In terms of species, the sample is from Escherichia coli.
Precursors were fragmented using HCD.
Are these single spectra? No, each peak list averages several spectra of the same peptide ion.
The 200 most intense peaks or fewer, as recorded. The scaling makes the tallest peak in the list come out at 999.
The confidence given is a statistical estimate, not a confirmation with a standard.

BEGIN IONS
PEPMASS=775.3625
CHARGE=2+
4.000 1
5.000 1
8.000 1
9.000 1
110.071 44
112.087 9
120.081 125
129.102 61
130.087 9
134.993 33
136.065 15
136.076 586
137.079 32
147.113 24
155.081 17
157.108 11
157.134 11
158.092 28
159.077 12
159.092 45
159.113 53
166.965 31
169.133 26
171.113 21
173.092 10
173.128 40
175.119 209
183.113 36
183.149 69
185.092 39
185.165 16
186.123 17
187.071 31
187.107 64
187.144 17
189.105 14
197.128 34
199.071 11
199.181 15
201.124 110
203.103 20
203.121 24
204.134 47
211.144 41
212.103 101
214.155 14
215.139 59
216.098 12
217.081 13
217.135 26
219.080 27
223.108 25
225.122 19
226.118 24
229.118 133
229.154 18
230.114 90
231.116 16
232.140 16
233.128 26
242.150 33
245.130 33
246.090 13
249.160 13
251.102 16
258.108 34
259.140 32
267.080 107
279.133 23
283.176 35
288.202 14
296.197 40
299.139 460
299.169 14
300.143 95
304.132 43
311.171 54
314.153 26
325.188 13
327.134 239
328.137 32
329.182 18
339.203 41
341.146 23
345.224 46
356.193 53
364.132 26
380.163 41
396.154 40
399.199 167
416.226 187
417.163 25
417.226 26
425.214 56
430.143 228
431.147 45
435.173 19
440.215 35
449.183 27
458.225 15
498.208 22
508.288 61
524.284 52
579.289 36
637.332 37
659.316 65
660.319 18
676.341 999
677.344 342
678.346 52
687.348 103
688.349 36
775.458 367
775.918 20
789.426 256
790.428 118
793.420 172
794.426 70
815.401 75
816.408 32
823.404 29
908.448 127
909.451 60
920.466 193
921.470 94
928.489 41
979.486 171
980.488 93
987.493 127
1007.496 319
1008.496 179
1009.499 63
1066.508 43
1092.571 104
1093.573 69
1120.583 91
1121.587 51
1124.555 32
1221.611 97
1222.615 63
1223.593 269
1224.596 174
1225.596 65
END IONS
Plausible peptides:
1. YYCLSMLPYPSGR (confident, 99%)
Modifications: none
Intensity explained: 60%
Backbone bonds with an ion: 10 of 12
Protein's organism: Escherichia coli
Labelled peaks: 175.119 (y1), 232.140 (y2), 416.226 (y4), 579.289 (y5), 676.341 (y6), 789.426 (y7), 920.466 (y8), 1007.496 (y9), 1120.583 (y10), 1223.593 (y11), 327.134 (b2), 430.143 (b3), 157.108 (y1-H2O), 158.092 (y1-NH3), 399.199 (y4-NH3), 659.316 (y6-NH3), 299.139 (a2), 173.128 (int LS-CO), 183.113 (int LS-H2O), 183.149 (int LP-CO), 185.092 (int PS), 201.124 (int LS), 211.144 (int LP), 217.135 (int ML-CO), 219.080 (int SM), 245.130 (int ML), 267.080 (int YC), 304.132 (int CLS), 380.163 (int YCL), 435.173 (int CLSM), 112.087 (imm R-NH3), 136.076 (imm Y), 137.079 (imm Y isotope), 300.143 (a2 isotope), 328.137 (b2 isotope), 417.226 (y4 isotope), 431.147 (b3 isotope), 660.319 (y6-NH3 isotope), 677.344 (y6 isotope), 678.346 (y6 2nd isotope), 790.428 (y7 isotope), 921.470 (y8 isotope), 1008.496 (y9 isotope), 1009.499 (y9 2nd isotope), 1121.587 (y10 isotope), 1224.596 (y11 isotope), 1225.596 (y11 2nd isotope)